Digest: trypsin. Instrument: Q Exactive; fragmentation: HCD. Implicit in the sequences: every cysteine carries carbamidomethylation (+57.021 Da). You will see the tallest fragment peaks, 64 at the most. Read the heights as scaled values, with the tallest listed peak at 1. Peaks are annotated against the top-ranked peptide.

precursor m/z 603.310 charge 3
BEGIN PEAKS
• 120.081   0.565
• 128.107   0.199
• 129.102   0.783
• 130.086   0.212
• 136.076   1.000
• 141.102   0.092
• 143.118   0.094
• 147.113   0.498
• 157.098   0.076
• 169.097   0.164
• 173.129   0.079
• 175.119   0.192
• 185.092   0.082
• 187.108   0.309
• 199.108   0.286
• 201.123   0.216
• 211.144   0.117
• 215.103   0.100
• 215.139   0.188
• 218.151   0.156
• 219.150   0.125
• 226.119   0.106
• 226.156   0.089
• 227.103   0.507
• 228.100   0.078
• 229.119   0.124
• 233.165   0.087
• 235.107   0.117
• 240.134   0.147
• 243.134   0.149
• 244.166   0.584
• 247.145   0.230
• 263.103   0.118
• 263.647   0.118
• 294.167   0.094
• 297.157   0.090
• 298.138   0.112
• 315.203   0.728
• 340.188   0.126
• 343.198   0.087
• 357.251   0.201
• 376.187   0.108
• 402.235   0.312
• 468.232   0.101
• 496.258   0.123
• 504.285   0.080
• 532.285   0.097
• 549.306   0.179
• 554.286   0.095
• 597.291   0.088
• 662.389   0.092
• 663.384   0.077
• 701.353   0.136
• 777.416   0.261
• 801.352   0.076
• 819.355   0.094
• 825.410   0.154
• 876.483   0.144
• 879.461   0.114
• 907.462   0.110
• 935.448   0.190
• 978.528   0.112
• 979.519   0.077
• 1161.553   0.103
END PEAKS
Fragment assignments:
120.081: Imm-F
129.102: y1-H2O
130.086: y1-NH3
147.113: y1
201.123: y2-NH3
218.151: y2
240.134: b2-H2O
315.203: y3
376.187: int(DLF)
402.235: y4
549.306: y5
597.291: b5-H2O
662.389: y6
777.416: y7
801.352: b7-H2O
819.355: b7
876.483: y8
Top candidate: EKLEDM(+15.99)GLVDLFSPAK
Estimated confidence: confident, 99%
Other candidates: none
Chemical formula: C80H130N18O27S; Calculated monoisotopic mass: 1806.9074 Da; Explained intensity: 38%; Measured neutral mass: 1806.908 Da